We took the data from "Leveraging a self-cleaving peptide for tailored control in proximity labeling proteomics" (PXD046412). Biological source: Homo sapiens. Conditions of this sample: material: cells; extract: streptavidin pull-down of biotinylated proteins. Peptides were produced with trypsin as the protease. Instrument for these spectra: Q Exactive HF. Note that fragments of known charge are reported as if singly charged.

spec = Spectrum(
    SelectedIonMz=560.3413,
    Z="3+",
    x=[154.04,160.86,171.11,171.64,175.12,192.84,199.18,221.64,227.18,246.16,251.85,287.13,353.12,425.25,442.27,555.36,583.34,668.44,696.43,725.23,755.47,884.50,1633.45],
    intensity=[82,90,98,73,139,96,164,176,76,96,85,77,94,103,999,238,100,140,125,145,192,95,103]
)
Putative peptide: ILGIEVAVESLLPGIR
Est. probability: 90%
Molecular formula: C77H135N19O22; Calculated monoisotopic mass: 1678.0029 Da; Protein match: Junctional cadherin 5-associated protein (JCAD, Q9P266); Protein positions: 1089-1104; Taxon: Homo sapiens; Neutral mass: 1678.002 Da; Order not fixed by the main ion series: G3-A7, V8-E9, P13-I15
Labelled peaks:
442.27,y4
555.36,y5
755.47,y7
221.64,y4(2+)
199.18,a2
668.44,y6
175.12,y1
696.43,b7
425.25,y4-17
171.11,internal LG
227.18,b2